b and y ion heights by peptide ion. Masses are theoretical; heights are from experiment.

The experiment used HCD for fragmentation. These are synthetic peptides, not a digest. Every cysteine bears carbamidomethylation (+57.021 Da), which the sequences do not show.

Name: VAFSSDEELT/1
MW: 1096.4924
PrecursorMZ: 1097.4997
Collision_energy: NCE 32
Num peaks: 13
120.07 7 y1
171.11 100 b2
233.15 14 y2
318.18 91 b3
362.19 4 y3
405.21 50 b4
492.25 13 b5
606.26 3 y5
607.27 53 b6
736.31 41 b7
780.33 9 y7
865.36 46 b8
978.44 4 b9

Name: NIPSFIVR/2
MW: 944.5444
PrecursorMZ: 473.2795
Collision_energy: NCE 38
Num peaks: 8
175.12 16 y1
228.13 4 b2
274.19 5 y2
359.72 3 y6++
387.27 5 y3
534.34 18 y4
621.37 43 y5
718.42 100 y6

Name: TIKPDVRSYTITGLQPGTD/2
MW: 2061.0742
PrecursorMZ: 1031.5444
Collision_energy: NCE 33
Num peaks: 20
134.04 2 y1
215.14 5 b2
235.09 16 y2
292.11 7 y3
343.23 2 b3
389.17 100 y4
517.23 3 y5
581.32 2 b10++
688.38 3 b12++
716.89 10 b13++
773.44 3 b14++
810.48 3 b7
837.46 5 b15++
1274.71 6 b11
1375.76 3 b12
1432.78 6 b13
1507.78 6 y14
1545.86 12 b14
1673.92 31 b15
1719.85 8 y16

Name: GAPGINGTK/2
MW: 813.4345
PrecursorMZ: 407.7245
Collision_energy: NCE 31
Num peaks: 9
129.07 8 b2
147.11 8 y1
248.16 3 y2
305.18 6 y3
343.70 100 y7++
419.22 12 y4
532.31 10 y5
589.33 64 y6
686.38 20 y7

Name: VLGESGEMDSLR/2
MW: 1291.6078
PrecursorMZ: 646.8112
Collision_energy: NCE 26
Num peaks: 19
175.12 3 y1
213.16 46 b2
270.18 11 b3
375.24 6 y3
399.22 10 b4
447.70 4 y8++
486.26 3 b5
490.26 6 y4
512.22 2 y9++
540.73 8 y10++
597.28 29 y11++
621.30 11 y5
672.32 2 b7
750.35 5 y6
807.37 22 y7
894.40 45 y8
1023.44 8 y9
1080.46 100 y10
1193.55 6 y11

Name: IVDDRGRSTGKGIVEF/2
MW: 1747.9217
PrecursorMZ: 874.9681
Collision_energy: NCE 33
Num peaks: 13
213.16 4 b2
593.32 14 b11++
599.31 11 b5
621.83 7 b12++
653.86 64 y12++
678.37 11 b13++
711.38 100 y13++
727.91 11 b14++
768.89 7 y14++
792.43 46 b15++
818.43 4 y15++
1057.54 4 b10
1150.62 7 y11

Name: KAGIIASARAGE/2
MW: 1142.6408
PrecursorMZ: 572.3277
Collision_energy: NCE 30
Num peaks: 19
148.06 2 y1
200.14 18 b2
205.08 2 y2
257.16 6 b3
370.24 29 b4
432.22 4 y4
434.77 5 b9++
470.29 2 b10++
483.33 18 b5
498.80 3 b11++
503.26 6 y5
554.37 7 b6
590.29 30 y6
641.40 2 b7
661.33 74 y7
774.41 100 y8
887.49 9 y9
944.52 63 y10
1015.55 59 y11

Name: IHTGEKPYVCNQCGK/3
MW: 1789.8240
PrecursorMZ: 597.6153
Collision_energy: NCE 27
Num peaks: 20
147.11 2 y1
204.13 3 y2
251.15 41 b2
352.20 5 b3
364.16 3 y3
463.74 2 b8++
492.22 1 y4
513.27 2 b9++
538.26 2 b5
563.24 10 y9++
606.27 3 y5
627.29 6 y10++
666.36 2 b6
720.32 16 y12++
766.30 13 y6
770.85 100 y13++
839.38 4 y14++
865.37 6 y7
1028.43 3 y8
1125.48 15 y9

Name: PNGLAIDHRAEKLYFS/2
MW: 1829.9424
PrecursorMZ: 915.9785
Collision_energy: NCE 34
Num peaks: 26
212.10 48 b2
253.12 15 y2
269.12 100 b3
382.21 33 b4
453.25 24 b5
587.80 13 b11++
651.85 37 b12++
681.36 19 b7
708.39 30 b13++
725.38 9 y12++
781.92 7 y13++
789.92 35 b14++
810.43 9 y14++
863.46 37 b15++
867.45 11 y15++
974.52 9 b9
1013.54 19 y8
1045.55 22 b10
1150.60 83 y9
1174.60 13 b11
1265.63 24 y10
1302.69 11 b12
1378.71 22 y11
1415.78 7 b13
1449.75 31 y12
1619.85 7 y14